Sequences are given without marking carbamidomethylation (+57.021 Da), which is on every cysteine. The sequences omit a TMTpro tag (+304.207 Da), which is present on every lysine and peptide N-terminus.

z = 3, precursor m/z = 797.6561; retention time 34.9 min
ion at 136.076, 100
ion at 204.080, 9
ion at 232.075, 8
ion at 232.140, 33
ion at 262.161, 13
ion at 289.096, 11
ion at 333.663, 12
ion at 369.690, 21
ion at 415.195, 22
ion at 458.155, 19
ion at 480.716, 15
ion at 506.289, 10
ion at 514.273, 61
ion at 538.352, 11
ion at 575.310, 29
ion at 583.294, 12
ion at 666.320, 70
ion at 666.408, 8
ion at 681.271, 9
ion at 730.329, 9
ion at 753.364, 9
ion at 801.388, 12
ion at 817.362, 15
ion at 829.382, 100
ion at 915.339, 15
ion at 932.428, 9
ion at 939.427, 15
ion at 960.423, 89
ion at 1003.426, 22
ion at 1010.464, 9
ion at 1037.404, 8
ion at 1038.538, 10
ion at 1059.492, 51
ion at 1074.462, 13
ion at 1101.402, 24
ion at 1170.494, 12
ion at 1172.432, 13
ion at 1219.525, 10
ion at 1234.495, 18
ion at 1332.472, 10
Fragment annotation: y2 = 232.140; y5 = 514.273; y6 = 681.271; y8 = 915.339; y10 = 1101.402; y11 = 1172.432; y12 = 1332.472; b2 = 506.289; b3 = 666.320; b4 = 829.382; b5 = 960.423; b6 = 1059.492; b7 = 1219.525; y6-H3PO4 = 583.294; y7-H3PO4 = 730.329; y8-H3PO4 = 817.362; y10-H3PO4 = 1003.426; y10-CH4SO = 1037.404; y11-H3PO4 = 1074.462; y12-H3PO4 = 1234.495; a4 = 801.388; a5 = 932.428; internal-CA-CO = 204.080; internal-CA = 232.075; internal-CAG = 289.096; imm Y = 136.076
Possible sequences:
#1 SNCYMVCAGESM[Oxidation]S[Phospho]PGQGR [near certain]
Modified residues: oxidation on M12 and phosphorylation on S13 | Molecular formula: C85[13C]7H149N26[15N]2O36PS4 | Calculated mass: 2389.9485 Da | Mass error: -0.9 ppm | Explained intensity: 78% | Bonds covered: 11 of 17 | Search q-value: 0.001 | Protein: Ryanodine receptor 2 (Ryr2, E9Q401) | Location: 1483-1500 | Protein's organism: Mus musculus | Residues the ladder does not order: S1-N2, G9-E10, S11-M12, P14-Q16, G17-R18

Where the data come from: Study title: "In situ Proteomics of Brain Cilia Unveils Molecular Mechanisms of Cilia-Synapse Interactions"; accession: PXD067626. Species of origin: Mus musculus. The sample: extract: streptavidin-enriched biotinylated proteins. Cleaved with trypsin. The spectra were recorded with HCD fragmentation.